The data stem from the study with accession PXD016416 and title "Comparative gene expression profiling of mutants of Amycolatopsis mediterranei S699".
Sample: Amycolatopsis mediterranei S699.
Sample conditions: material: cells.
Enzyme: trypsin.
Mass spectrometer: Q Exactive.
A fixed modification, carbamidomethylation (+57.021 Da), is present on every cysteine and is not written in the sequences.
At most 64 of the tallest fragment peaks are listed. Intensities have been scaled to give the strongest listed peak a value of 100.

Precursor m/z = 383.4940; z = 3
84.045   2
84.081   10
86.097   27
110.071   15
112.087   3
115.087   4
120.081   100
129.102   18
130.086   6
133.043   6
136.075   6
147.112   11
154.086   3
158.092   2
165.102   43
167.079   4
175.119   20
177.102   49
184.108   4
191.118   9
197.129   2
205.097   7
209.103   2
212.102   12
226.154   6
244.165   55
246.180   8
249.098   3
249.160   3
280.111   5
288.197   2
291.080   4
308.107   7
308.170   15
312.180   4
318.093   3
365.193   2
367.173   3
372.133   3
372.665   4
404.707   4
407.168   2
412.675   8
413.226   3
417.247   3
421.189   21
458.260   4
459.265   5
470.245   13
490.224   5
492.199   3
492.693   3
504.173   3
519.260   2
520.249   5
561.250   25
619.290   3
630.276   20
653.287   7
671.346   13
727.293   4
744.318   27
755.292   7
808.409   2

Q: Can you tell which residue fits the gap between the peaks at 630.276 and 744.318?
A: The difference is 114.042, which corresponds to asparagine (N), residue mass 114.043.

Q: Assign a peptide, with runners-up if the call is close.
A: FCPNCGTHR
Estimated confidence: 90%
Alternatives: -

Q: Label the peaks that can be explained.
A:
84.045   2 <none>
84.081   10 <none>
86.097   27 <none>
110.071   15 <imm(H)>
112.087   3 <imm(R-NH3)>
115.087   4 <none>
120.081   100 <imm(F)>
129.102   18 <none>
130.086   6 <none>
133.043   6 <imm(C(cam))>
136.075   6 <none>
147.112   11 <none>
154.086   3 <none>
158.092   2 <y1-NH3+>
165.102   43 <none>
167.079   4 <none>
175.119   20 <y1+>
177.102   49 <none>
184.108   4 <none>
191.118   9 <none>
197.129   2 <none>
205.097   7 <none>
209.103   2 <none>
212.102   12 <none>
226.154   6 <none>
244.165   55 <none>
246.180   8 <none>
249.098   3 <none>
249.160   3 <none>
280.111   5 <a2+>
288.197   2 <none>
291.080   4 <none>
308.107   7 <b2+>
308.170   15 <none>
312.180   4 <y2+>
318.093   3 <none>
365.193   2 <none>
367.173   3 <none>
372.133   3 <internal CPN>
372.665   4 <y6++>
404.707   4 <none>
407.168   2 <none>
412.675   8 <y7-NH3++>
413.226   3 <y3+>
417.247   3 <none>
421.189   21 <y7++>
458.260   4 <none>
459.265   5 <none>
470.245   13 <y4+>
490.224   5 <none>
492.199   3 <y8-H2O++>
492.693   3 <y8-NH3++>
504.173   3 <none>
519.260   2 <none>
520.249   5 <none>
561.250   25 <none>
619.290   3 <none>
630.276   20 <y5+>
653.287   7 <none>
671.346   13 <none>
727.293   4 <y6-NH3+>
744.318   27 <y6+>
755.292   7 <none>
808.409   2 <none>

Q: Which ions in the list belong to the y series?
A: y1, y2, y3, y4, y5, y6 and y7.

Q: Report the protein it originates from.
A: Large ribosomal subunit protein bL33 (rpmG, A0A9R0NR43), residues 35 to 43.

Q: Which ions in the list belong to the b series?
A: b2.